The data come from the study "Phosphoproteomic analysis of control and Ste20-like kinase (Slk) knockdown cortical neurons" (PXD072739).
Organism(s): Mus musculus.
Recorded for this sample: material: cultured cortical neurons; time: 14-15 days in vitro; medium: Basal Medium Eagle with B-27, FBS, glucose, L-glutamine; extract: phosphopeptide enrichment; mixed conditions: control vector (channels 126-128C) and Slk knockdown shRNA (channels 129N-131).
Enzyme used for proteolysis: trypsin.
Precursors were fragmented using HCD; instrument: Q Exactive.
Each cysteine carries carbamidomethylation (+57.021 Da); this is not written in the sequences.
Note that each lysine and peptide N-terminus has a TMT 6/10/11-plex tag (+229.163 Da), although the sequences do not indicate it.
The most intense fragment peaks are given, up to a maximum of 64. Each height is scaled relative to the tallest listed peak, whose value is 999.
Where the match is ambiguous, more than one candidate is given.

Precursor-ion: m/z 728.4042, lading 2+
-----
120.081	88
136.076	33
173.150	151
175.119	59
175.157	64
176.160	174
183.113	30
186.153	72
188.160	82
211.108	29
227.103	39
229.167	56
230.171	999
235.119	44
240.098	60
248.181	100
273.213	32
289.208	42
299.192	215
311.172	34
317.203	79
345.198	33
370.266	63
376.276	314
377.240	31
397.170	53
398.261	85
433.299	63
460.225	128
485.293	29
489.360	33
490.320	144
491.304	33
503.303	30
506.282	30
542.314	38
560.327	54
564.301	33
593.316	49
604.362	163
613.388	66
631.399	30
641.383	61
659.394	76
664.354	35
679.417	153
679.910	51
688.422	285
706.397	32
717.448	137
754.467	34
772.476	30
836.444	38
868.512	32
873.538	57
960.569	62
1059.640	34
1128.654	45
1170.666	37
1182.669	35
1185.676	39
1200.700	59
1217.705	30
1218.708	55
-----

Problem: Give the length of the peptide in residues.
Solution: It has 10 residues.

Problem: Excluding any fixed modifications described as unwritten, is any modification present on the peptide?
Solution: Yes. To report: phosphorylation on S1.

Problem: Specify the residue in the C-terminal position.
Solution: Residue: lysine (K).

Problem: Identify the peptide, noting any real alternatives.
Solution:
#1 S[Phospho]VSGVLNGGK	99%

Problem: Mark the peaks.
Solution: {"whole tag": 230.171, "y1": 376.276, "b1": 397.170, "b2-H3PO4": 398.261, "y2": 433.299, "b3-H3PO4": 485.293, "y3": 490.320, "b4-H3PO4": 542.314, "y4": 604.362, "b5-H3PO4": 641.383, "precursor-H3PO4++": 679.417, "y5": 717.448, "b6-H3PO4": 754.467, "b7-H3PO4": 868.512, "y7": 873.538, "y8": 960.569, "y9": 1059.640}

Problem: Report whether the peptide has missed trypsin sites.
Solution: None.

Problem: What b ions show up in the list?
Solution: b1.

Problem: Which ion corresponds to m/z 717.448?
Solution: The signal at m/z 717.448 corresponds to y5, namely the last 5 residues (LNGGK), charge 1+.

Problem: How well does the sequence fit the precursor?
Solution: Expected m/z 728.4023; deviation +2.6 ppm.